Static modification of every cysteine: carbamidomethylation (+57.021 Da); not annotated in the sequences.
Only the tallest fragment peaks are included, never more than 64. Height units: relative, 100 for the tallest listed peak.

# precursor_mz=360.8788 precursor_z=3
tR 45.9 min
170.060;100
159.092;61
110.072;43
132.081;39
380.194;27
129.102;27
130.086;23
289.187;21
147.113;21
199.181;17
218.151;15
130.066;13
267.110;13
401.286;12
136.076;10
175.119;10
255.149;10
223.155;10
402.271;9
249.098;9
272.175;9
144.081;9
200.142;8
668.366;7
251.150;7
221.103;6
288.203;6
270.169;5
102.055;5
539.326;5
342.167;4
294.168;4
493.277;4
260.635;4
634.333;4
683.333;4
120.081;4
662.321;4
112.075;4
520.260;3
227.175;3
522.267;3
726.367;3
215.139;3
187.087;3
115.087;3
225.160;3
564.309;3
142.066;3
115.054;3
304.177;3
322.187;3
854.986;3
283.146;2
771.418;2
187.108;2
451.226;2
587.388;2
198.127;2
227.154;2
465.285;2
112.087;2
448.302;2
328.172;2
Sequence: WLLEHIAAK, probability 0.99
PTMs: none
Chemical formula: C52H81N13O12
Mass error: +1.7 ppm
Matched intensity: 43%
Source protein: Hemerythrin (TPE_2146, S5ZW94)
Residues: 123-131
Observed mass: 1079.615 Da
Explained peaks: 147.11 [y(1)+] | 218.15 [y(2)+] | 289.19 [y(3)+] | 402.27 [y(4)+] | 539.33 [y(5)+] | 270.17 [y(5)++] | 668.37 [y(6)+] | 129.10 [y(1)-H2O+] | 130.09 [y(1)-NH3+] | 272.18 [a(2)+] | 322.19 [int. HIA] | 380.19 [int. LEH] | 493.28 [int. LLEH] | 102.06 [Imm-E] | 110.07 [Imm-H] | 159.09 [Imm-W]

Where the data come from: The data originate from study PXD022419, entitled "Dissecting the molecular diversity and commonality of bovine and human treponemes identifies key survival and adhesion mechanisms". Recorded for this sample: organism: Treponema pedis; material: cell pellet. Proteolytic enzyme: trypsin. Spectrometer: Q Exactive.